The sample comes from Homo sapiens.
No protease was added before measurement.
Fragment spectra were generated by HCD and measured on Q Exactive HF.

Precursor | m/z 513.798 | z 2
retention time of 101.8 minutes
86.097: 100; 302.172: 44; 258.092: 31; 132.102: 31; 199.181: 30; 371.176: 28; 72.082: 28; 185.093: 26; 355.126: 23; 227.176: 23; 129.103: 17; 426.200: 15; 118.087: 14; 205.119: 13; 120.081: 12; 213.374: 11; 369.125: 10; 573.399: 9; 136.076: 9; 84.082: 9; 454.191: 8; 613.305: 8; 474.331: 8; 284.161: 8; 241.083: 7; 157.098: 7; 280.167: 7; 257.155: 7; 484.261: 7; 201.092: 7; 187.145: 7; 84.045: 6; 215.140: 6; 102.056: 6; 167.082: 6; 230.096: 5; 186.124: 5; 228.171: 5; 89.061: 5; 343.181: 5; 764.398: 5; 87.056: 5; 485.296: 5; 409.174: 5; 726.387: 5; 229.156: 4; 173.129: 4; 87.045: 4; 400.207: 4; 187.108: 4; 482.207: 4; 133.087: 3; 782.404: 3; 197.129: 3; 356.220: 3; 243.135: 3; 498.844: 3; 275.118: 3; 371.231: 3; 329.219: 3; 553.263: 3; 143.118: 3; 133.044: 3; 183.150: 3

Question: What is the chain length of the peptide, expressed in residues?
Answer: 9 residues.

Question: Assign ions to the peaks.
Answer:
mz,ion
132.102,y1 +L
474.331,y4 +KTL
573.399,y5 +V
241.083,b2 +[-17.0265]-QE
355.126,b3 +N
454.191,b4 +V
553.263,b5 +V
782.404,b7 +KT
227.176,y2-H2O
229.156,y4-NH3(2+)
764.398,b7-H2O
84.045,a1
426.200,a4
329.219,int. VKT
72.082,imm. V
84.082,imm. K-NH3
86.097,imm. L/I
87.056,imm. N
102.056,imm. E

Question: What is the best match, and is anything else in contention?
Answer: [-17.0265]-QENVVKTLL (high)